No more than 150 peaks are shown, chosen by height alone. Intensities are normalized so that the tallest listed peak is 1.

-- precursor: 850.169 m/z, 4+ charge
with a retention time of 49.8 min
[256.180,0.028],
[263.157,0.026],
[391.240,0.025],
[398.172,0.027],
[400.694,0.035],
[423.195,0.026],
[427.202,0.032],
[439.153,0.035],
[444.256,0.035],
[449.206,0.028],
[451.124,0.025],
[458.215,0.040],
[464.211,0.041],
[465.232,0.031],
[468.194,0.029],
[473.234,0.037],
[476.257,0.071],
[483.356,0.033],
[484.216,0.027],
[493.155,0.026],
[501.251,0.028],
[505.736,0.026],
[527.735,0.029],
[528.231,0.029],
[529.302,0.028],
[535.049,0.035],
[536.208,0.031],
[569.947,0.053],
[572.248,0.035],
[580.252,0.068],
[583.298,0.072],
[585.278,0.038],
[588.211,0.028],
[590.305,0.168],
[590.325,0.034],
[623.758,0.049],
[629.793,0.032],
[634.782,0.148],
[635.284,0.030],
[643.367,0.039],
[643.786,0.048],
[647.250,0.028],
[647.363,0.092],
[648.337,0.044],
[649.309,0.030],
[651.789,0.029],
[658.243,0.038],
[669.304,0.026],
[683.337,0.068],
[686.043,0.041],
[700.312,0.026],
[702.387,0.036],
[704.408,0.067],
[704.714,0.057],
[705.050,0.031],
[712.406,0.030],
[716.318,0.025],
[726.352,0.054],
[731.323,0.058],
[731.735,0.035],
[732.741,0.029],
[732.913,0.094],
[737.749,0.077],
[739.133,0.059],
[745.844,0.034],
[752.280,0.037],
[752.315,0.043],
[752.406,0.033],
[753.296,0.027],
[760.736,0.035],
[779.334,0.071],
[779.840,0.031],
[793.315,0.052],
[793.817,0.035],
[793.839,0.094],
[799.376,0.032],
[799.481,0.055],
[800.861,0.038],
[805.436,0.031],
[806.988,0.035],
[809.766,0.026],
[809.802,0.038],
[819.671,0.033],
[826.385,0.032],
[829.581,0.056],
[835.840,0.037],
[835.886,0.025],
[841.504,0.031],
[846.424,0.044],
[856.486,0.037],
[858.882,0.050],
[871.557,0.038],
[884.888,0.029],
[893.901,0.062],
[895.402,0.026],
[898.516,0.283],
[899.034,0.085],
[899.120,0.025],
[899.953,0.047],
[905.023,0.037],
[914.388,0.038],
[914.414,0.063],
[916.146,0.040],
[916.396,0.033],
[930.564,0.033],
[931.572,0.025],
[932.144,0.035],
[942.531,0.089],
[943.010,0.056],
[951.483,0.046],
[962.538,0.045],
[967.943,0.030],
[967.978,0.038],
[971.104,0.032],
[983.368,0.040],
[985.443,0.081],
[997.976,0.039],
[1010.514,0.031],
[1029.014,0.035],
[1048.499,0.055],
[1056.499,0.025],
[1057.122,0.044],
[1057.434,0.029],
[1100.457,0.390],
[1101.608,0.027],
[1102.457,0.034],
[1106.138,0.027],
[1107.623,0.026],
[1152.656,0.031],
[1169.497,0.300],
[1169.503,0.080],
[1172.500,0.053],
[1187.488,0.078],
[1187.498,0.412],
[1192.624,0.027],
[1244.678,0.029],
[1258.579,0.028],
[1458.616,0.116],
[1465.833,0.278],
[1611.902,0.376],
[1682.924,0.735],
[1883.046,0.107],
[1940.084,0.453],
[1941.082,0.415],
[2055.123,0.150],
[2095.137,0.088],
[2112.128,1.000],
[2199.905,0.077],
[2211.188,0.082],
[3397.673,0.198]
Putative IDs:
  VRPDDTDDADSVGDGSLAFPNHVSVKIPFGNR (prob. 0.90)
Modified residues: none
Formula: C146H225N43O51
Calculated mass: 3396.6335 Da
Bonds covered: 17 of 31
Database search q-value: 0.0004
Neutral mass: 3396.647 Da
Peptide ends: one end was not made by the enzyme
Residues the ladder does not order: V1-R2, P3-D5, T6-D7, P20-S24, V25-I27, P28-R32
Ion assignments:
- b2, 256.180
- b9-H2O²⁺, 484.216
- b5, 583.298
- y5, 590.305
- b12-H2O²⁺, 634.782
- b12-H2O²⁺ iso1, 635.284
- b12²⁺, 643.786
- y18³⁺, 647.363
- y20³⁺, 704.714
- y20³⁺ iso1, 705.050
- y13²⁺, 732.913
- y21³⁺, 737.749
- b16-NH3²⁺, 793.315
- b16-NH3²⁺ iso1, 793.817
- b7, 799.376
- b18-H2O²⁺, 884.888
- b18²⁺, 893.901
- y16²⁺, 898.516
- b8, 914.388
- y8, 930.564
- y8 iso1, 931.572
- b9, 985.443
- b10, 1100.457
- b11-H2O, 1169.497
- b11, 1187.488
- b14, 1458.616
- y14, 1611.902
- y15, 1682.924
- y17, 1883.046
- y18, 1940.084
- y18 iso1, 1941.082
- y19, 2055.123
- y20, 2112.128
- y21, 2211.188
- p, 3397.673

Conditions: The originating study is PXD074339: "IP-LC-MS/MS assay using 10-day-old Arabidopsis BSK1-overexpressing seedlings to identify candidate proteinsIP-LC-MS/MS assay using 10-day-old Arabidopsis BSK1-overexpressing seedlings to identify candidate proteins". Sampled organism(s): Arabidopsis thaliana. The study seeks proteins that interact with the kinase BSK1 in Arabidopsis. Sample details: material: seedlings; time: 10 days; extract: anti-GFP immunoprecipitation. The peptides come from proteins digested with trypsin. Spectra from timsTOF Pro, fragmentation method CID.